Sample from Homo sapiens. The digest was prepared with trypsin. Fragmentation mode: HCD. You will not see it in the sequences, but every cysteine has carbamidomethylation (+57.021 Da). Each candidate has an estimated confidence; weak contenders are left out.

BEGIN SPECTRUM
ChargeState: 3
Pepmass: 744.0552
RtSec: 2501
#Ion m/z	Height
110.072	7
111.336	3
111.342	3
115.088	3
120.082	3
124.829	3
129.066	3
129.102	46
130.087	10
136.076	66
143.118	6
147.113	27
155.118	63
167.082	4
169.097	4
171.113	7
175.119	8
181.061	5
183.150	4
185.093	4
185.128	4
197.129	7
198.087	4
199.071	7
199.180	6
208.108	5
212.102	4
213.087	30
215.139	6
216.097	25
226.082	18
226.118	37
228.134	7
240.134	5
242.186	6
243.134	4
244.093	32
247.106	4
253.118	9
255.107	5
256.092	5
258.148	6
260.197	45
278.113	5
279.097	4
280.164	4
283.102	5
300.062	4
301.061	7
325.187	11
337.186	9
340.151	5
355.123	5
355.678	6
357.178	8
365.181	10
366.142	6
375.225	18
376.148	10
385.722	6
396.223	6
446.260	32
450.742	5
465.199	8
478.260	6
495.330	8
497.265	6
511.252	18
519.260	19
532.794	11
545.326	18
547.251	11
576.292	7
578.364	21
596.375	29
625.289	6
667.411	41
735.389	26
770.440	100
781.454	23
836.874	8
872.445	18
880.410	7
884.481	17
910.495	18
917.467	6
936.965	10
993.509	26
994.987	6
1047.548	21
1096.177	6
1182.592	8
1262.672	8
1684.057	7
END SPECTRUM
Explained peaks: {"y1": 147.113, "y2": 260.197, "y3": 375.225, "y4": 446.260, "y5": 545.326, "y7": 770.440, "y7^2": 385.722, "y8": 884.481, "y9": 1047.548, "y1-18": 129.102, "y1-17": 130.087, "y2-18": 242.186, "int(VAG)": 228.134, "int(PQV)": 325.187, "int(PQVA)": 396.223, "int(PQVAD)": 511.252, "imm. Y": 136.076}
Call: (ac)-LVAGLTANEGSQYNPQVADLK 90%
Molecular formula: C97H156N26O34
Share of listed intensity explained: 36%